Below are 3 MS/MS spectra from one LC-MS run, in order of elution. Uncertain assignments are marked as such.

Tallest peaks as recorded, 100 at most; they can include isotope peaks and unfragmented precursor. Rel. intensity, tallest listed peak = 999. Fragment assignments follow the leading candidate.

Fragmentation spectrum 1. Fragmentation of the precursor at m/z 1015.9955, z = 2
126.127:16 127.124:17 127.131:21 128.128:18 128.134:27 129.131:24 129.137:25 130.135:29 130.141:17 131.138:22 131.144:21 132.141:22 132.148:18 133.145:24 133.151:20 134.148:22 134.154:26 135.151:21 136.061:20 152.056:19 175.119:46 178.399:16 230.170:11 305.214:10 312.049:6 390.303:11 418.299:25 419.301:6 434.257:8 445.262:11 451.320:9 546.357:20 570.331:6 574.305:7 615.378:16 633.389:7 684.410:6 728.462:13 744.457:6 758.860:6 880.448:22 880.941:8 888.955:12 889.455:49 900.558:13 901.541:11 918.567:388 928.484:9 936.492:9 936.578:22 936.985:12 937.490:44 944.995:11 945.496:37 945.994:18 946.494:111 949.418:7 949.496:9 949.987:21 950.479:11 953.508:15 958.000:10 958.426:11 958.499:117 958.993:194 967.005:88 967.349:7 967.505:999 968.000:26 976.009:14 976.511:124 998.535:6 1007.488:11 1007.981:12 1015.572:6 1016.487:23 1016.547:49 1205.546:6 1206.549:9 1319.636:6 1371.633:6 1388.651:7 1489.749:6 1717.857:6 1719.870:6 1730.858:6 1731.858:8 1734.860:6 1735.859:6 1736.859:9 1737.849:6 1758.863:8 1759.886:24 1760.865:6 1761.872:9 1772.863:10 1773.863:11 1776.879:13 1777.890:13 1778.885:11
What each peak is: 175.119 is y1 | 445.262 is y3 | 574.305 is y4 | 1205.546 is y10 | 418.299 is b1 | 546.357 is b2 | 615.378 is b3-H3PO4 | 728.462 is b4-H3PO4 | 1758.863 is b13-H3PO4 | 390.303 is a1 | 967.005 is p-H3PO4++ | 1007.488 is p-NH3++ | 305.214 is intact tag | 126.127 is reporter | 127.124 is reporter | 127.131 is reporter | 128.128 is reporter | 128.134 is reporter | 129.131 is reporter | 129.137 is reporter | 130.135 is reporter | 130.141 is reporter | 131.138 is reporter | 131.144 is reporter | 132.141 is reporter | 132.148 is reporter | 133.145 is reporter | 133.151 is reporter | 134.148 is reporter | 134.154 is reporter | 135.151 is reporter | 419.301 is b1 isotope | 1206.549 is y10 isotope
Call: [TMTpro]-LQS[Phospho]IGTENTEENRR (0.75); [TMTpro]-LQSIGTENT[Phospho]EENRR (0.05); [TMTpro]-LQSIGT[Phospho]ENTEENRR (0.05)
Localization is not certain.
From protein: Fructose-bisphosphate aldolase A (ALDOA, P04075)
Species: Homo sapiens
Observed mass: 2029.976 Da

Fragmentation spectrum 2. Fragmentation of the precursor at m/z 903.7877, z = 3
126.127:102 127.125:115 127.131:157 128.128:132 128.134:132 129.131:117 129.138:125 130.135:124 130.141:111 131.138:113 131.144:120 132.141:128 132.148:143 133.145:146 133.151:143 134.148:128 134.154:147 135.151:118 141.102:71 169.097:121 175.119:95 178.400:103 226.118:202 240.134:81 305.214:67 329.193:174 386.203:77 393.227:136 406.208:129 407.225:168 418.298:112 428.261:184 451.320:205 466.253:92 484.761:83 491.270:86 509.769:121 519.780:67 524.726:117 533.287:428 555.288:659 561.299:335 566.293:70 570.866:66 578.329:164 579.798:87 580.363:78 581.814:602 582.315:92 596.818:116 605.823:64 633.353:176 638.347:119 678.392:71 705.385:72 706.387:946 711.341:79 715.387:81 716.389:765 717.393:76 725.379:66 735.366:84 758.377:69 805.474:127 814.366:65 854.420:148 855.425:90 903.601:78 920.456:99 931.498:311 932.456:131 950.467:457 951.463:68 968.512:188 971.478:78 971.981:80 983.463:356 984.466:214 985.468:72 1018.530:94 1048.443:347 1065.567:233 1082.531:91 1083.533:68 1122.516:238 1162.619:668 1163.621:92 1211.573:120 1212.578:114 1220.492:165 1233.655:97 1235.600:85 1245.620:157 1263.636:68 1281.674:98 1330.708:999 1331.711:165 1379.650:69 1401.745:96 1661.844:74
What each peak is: 175.119 is y1 | 329.193 is y3 | 428.261 is y4 | 758.377 is y7 | 968.512 is y9 | 484.761 is y9++ | 1065.567 is y10 | 533.287 is y10++ | 1162.619 is y11 | 581.814 is y11++ | 1233.655 is y12 | 1330.708 is y13 | 1401.745 is y14 | 633.353 is b4 | 814.366 is b5 | 1379.650 is b12 | 716.389 is b5-H3PO4 | 1281.674 is b12-H3PO4 | 226.118 is int(PAG) | 240.134 is int(AAP) | 305.214 is intact tag | 126.127 is reporter | 127.125 is reporter | 127.131 is reporter | 128.128 is reporter | 128.134 is reporter | 129.131 is reporter | 129.138 is reporter | 130.135 is reporter | 130.141 is reporter | 131.138 is reporter | 131.144 is reporter | 132.141 is reporter | 132.148 is reporter | 133.145 is reporter | 133.151 is reporter | 134.148 is reporter | 134.154 is reporter | 135.151 is reporter | 582.315 is y11++ isotope | 717.393 is b5-H3PO4 isotope | 1163.621 is y11 isotope | 1331.711 is y13 isotope
Call: [TMTpro]-GDGVT[Phospho]PPAGTAAPAPPPLSQDVPGR (0.99)
Theoretical neutral mass: 2708.3496 Da
Mass error: -3.1 ppm
Bonds covered: 12 of 24
From protein: Histone-lysine N-methyltransferase EHMT2 (EHMT2, Q96KQ7)
Species: Homo sapiens
Observed mass: 2708.341 Da

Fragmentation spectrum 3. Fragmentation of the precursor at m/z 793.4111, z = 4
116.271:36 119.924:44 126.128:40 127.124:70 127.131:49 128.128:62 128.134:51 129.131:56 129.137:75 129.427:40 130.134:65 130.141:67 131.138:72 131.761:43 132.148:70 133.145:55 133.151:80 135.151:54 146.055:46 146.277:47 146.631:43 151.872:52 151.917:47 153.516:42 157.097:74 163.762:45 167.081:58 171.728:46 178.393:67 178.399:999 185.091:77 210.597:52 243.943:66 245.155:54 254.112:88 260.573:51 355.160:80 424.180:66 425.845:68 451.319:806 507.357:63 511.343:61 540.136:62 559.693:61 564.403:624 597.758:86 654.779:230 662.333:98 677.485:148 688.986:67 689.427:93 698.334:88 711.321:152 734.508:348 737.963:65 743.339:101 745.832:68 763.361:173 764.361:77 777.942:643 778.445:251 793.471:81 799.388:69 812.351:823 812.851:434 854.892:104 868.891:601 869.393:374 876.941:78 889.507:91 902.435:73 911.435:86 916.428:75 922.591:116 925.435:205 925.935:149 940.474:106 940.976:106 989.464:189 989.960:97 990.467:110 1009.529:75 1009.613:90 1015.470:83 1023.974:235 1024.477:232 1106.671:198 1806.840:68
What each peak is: 451.319 is y1 | 564.403 is y2 | 677.485 is y3 | 734.508 is y4 | 922.591 is y6 | 1009.613 is y7 | 1106.671 is y8 | 743.339 is b3 | 597.758 is b8++ | 654.779 is b9++ | 711.321 is b10++ | 812.351 is b12++ | 868.891 is b13++ | 925.435 is b14++ | 989.464 is b15++ | 662.333 is b10-H3PO4++ | 745.832 is b11-H2O++ | 763.361 is b12-H3PO4++ | 916.428 is b14-H2O++ | 940.474 is b15-H3PO4++ | 1023.974 is b16-H2O++ | 157.097 is int(SP-CO) | 167.081 is int(SP-H2O) | 185.091 is int(SP) | 126.128 is reporter | 127.124 is reporter | 127.131 is reporter | 128.128 is reporter | 128.134 is reporter | 129.131 is reporter | 129.137 is reporter | 130.134 is reporter | 130.141 is reporter | 131.138 is reporter | 132.148 is reporter | 133.145 is reporter | 133.151 is reporter | 135.151 is reporter | 812.851 is b12++ isotope | 869.393 is b13++ isotope | 925.935 is b14++ isotope | 940.976 is b15-H3PO4++ isotope | 989.960 is b15++ isotope | 990.467 is b15++ 2nd isotope | 1024.477 is b16-H2O++ isotope
Call: [TMTpro]-RS[Phospho]DSSGGYNLSDIIQSPSSTGLLK[TMTpro] (0.35); [TMTpro]-RSDSS[Phospho]GGYNLSDIIQSPSSTGLLK[TMTpro] (0.35); [TMTpro]-RSDS[Phospho]SGGYNLSDIIQSPSSTGLLK[TMTpro] (0.25)
Localization is not certain.
From protein: Inhibitor of Bruton tyrosine kinase (IBTK, Q9P2D0)
Species: Homo sapiens
Observed mass: 3169.615 Da

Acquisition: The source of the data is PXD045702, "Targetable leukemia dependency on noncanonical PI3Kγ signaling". This one is from Homo sapiens. Experimental condition: extract: phosphopeptide enrichment (Fe-NTA). Peptides were generated by digestion with trypsin. Fragmentation was carried out by HCD, with Orbitrap Fusion Lumos as the instrument.